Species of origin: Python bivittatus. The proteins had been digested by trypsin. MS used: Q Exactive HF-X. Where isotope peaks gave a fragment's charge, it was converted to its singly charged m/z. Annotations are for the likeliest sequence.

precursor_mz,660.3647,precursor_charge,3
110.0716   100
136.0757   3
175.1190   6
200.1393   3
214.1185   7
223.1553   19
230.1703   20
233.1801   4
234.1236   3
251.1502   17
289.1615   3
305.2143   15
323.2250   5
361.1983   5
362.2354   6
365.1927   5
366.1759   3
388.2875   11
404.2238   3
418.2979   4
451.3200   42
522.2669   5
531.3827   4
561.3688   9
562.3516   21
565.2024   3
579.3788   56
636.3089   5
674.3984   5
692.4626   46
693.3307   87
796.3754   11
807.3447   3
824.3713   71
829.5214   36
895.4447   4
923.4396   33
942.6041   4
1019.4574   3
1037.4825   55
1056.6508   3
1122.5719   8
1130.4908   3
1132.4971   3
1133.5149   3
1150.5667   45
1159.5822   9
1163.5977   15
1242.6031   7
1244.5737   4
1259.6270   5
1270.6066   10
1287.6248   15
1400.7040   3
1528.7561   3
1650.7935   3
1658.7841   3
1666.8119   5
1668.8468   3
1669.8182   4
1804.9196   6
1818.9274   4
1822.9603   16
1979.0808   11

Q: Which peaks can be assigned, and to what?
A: y1 451.3200, y2 579.3788, y3 692.4626, y4 829.5214, y5 942.6041, y6 1056.6508, b1 362.2354, b2 522.2669, b3 636.3089, b4 693.3307, b5 824.3713, b6 923.4396, b7 1037.4825, b8 1150.5667, b9 1287.6248, b10 1400.7040, b11 1528.7561, y2-H2O 561.3688, y2-NH3 562.3516, b5-NH3 807.3447, b9-NH3 1270.6066, a5 796.3754, a6 895.4447, a8 1122.5719, a9 1259.6270, precursor 1979.0808, int VN 214.1185, int LH-CO 223.1553, int LH 251.1502, int NLH 365.1927, imm. H 110.0716, tag ion 305.2143

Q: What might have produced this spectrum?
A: {"(tmtpro)-GC(cam)NGMVNLHIQK(tmtpro)": "99%"}